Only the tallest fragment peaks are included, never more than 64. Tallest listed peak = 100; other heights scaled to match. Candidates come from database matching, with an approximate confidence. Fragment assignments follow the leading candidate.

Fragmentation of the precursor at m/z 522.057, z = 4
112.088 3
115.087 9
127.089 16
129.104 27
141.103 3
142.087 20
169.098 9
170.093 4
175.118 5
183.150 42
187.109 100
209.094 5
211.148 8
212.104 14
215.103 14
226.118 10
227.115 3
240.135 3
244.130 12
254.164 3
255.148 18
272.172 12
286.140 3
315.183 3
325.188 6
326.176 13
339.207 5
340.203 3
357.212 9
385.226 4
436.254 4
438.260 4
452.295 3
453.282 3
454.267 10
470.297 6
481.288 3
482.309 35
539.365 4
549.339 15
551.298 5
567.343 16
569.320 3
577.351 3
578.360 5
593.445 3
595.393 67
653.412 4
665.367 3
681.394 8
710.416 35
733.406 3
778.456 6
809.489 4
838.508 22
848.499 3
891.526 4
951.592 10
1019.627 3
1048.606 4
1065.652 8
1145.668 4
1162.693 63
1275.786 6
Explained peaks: 175.118 is y1 +R; 272.172 is y2 +P; 482.309 is y4 +PL; 595.393 is y5 +L; 710.416 is y6 +D; 838.508 is y7 +K; 951.592 is y8 +I; 1065.652 is y9 +N; 1162.693 is y10 +P; 1275.786 is y11 +L; 215.103 is b2 +DV; 286.140 is b3 +A; 255.148 is y2-NH3; 578.360 is y5-NH3; 1048.606 is y9-NH3; 1145.668 is y10-NH3; 891.526 is y16-H2O++; 187.109 is a2; 141.103 is internal AP-CO; 169.098 is internal AP; 212.104 is internal PN; 240.135 is internal AAP; 244.130 is internal DK; 325.188 is internal LPN; 357.212 is internal IDK; 453.282 is internal KLPN; 454.267 is internal PIDK; 470.297 is internal IDKL; 681.394 is internal PNIKDL; 112.088 is R-NH3 immonium
Matches: {"DVAAPIDKLPNIKDLPLPR": "99%"}
Modified residues: none
Calculated monoisotopic mass: 2084.1994 Da
Intensity explained: 66%
Cleavages seen: 12 of 18
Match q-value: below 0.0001
From protein: Pyruvate carboxylase (Cgl0689, H7C7K2)
Organism: Corynebacterium glutamicum
Measured neutral mass: 2084.199 Da
Residues the ladder does not order: D1-V2, A4-K8, P16-L17

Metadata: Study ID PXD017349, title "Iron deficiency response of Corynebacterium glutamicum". The sample is from Corynebacterium glutamicum ATCC 13032. The sample: strain: ATCC 13032; genotype: wild type; material: cells; medium: glucose minimal medium; time: late exponential phase; treatment: regular iron; dose: 36 µM iron. The digesting enzyme was trypsin. Note that the instrument was TripleTOF 6600.